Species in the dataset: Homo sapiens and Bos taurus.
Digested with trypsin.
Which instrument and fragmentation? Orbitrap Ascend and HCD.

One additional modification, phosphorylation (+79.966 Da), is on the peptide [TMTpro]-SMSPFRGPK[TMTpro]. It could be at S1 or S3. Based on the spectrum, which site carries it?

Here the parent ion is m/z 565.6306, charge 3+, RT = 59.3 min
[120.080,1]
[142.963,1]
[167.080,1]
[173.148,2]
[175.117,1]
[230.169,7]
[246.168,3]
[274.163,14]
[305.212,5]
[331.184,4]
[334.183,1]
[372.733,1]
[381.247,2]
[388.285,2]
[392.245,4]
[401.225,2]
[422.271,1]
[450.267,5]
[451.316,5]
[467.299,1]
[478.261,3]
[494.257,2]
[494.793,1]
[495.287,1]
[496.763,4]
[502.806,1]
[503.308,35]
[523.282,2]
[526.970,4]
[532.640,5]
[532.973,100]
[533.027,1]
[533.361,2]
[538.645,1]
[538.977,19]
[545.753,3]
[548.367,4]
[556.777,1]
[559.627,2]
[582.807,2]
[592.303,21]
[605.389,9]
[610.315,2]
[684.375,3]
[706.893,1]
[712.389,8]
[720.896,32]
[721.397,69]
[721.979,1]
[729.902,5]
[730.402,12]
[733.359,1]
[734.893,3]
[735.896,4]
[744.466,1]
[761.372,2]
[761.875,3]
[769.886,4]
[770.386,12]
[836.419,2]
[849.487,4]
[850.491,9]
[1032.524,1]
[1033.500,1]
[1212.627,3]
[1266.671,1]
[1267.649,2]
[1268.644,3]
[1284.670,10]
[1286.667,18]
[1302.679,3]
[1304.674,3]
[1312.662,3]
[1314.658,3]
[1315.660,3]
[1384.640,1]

Evidence: b1 at 392.245 and b2 at 523.282. Fits S3. Does not fit S1. S3 carries the modification: [TMTpro]-SMS[Phospho]PFRGPK[TMTpro].

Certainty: firm
Identified fragments: 451.316 is y1, 548.367 is y2, 605.389 is y3, 381.247 is y4^2+, 503.308 is y6^2+, 392.245 is b1, 523.282 is b2, 545.753 is b6^2+, 744.466 is y4-17, 372.733 is y4-17^2+, 494.793 is y6-17^2+, 592.303 is b3-98, 836.419 is b5-98, 496.763 is b6-98^2+, 495.287 is a2, 532.973 is prec-98^3+, 559.627 is prec-18^3+, 401.225 is internal-PFR, 120.080 is immonium F, 305.212 is cleaved tag